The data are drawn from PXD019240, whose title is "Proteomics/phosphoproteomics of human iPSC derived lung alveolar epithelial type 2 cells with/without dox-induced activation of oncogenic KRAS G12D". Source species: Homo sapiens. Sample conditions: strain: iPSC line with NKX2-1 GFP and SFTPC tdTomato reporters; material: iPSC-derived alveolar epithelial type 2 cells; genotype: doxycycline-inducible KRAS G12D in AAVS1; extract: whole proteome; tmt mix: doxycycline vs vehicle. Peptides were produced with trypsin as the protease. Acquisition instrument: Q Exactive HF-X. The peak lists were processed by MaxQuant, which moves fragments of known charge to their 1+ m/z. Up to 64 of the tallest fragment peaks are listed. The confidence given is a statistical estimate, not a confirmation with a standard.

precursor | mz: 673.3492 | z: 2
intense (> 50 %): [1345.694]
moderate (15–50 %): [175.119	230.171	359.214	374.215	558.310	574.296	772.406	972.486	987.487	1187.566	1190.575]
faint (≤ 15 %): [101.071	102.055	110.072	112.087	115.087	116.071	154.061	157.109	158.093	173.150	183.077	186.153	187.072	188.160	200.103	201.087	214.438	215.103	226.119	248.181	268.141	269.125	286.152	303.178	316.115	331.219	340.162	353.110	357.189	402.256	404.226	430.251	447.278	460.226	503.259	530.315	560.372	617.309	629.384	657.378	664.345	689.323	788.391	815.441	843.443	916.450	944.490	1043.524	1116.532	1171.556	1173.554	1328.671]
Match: [TMT6plex]-EAQVDAEAQR
Certainty: 99%
Competing matches: none in contention
PTMs: a TMT 6/10/11-plex tag on the N-terminus; Mass error: +0.1 ppm; Cleavages seen: 9 of 9; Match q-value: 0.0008; Source protein: 1-phosphatidylinositol 4,5-bisphosphate phosphodiesterase beta-3 (PLCB3, Q01970); Location: 1047-1056; Species: Homo sapiens; Measured neutral mass: 1344.684 Da
Annotation: 175.119: y1 | 303.178: y2 | 374.215: y3 | 503.259: y4 | 574.296: y5 | 689.323: y6 | 788.391: y7 | 916.450: y8 | 987.487: y9 | 359.214: b1 | 430.251: b2 | 558.310: b3 | 657.378: b4 | 772.406: b5 | 843.443: b6 | 972.486: b7 | 1043.524: b8 | 157.109: y1-H2O | 158.093: y1-NH3 | 286.152: y2-NH3 | 357.189: y3-NH3 | 331.219: a1 | 402.256: a2 | 530.315: a3 | 629.384: a4 | 944.490: a7 | 664.345: p-H2O++ | 1345.694: p | 183.077: internal-AE-H2O | 187.072: internal-DA | 200.103: internal-AQ | 201.087: internal-AE | 215.103: internal-VD | 316.115: internal-DAE | 101.071: imm Q | 102.055: imm E | 112.087: imm R-NH3 | 230.171: cleaved tag